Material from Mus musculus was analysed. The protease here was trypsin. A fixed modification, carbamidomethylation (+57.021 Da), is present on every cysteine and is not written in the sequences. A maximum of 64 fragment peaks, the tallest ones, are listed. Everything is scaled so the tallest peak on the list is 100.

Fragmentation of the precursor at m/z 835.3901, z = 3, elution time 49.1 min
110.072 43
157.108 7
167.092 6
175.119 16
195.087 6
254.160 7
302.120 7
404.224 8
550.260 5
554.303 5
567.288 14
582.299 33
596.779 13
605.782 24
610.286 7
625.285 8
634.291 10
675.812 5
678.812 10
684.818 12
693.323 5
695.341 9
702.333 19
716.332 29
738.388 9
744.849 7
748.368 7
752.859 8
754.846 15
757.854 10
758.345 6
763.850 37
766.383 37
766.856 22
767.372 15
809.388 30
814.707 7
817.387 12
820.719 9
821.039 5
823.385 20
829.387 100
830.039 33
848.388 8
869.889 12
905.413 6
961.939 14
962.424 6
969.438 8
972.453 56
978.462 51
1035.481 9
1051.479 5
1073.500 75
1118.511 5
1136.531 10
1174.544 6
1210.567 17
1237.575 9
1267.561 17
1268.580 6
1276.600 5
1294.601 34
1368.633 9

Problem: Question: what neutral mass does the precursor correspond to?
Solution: 2503.148 Da, which is the difference m/z − 1.00728 multiplied by 3.

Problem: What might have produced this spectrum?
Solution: RPGAAEPSPDGTTGHTYNQYTQR, 0.99

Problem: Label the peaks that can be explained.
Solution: immonium H = 110.072 | y(1)-H2O = 157.108 | int. GH-CO = 167.092 | y(1) = 175.119 | int. GH = 195.087 | b(2) = 254.160 | y(3) = 404.224 | y(4)-NH3 = 550.260 | a(6) = 554.303 | y(4) = 567.288 | b(6) = 582.299 | y(9)-H2O(2+) = 596.779 | y(9)(2+) = 605.782 | b(13)-H2O(2+) = 610.286 | y(10)-H2O(2+) = 625.285 | y(10)(2+) = 634.291 | y(11)-H2O(2+) = 675.812 | y(11)(2+) = 684.818 | y(5) = 695.341 | b(15)(2+) = 716.332 | a(8) = 738.388 | b(8)-H2O = 748.368 | y(13)-H2O(2+) = 754.846 | b(16)-H2O(2+) = 757.854 | b(16)-NH3(2+) = 758.345 | y(13)(2+) = 763.850 | b(8) = 766.383 | b(16)(2+) = 766.856 | y(6) = 809.388 | parent-H2O(3+) = 829.387 | b(17)(2+) = 848.388 | y(15)(2+) = 869.889 | b(18)(2+) = 905.413 | y(17)(2+) = 961.939 | b(19)(2+) = 969.438 | y(7) = 972.453 | b(10) = 978.462 | b(11) = 1035.481 | y(8) = 1073.500 | b(12)-H2O = 1118.511 | b(12) = 1136.531 | y(9) = 1210.567 | b(13) = 1237.575 | b(14)-H2O = 1276.600 | b(14) = 1294.601 | y(11) = 1368.633

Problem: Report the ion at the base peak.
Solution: The peak at m/z 829.387 comes from parent-H2O(3+), that is, the whole peptide after loss of water.

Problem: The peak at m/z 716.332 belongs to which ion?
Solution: m/z 716.332 corresponds to b(15)(2+), i.e. the first 15 residues (RPGAAEPSPDGTTGH), charge 2+.

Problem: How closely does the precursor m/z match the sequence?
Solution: The deviation from the calculated m/z of 835.3898 is +0.3 ppm.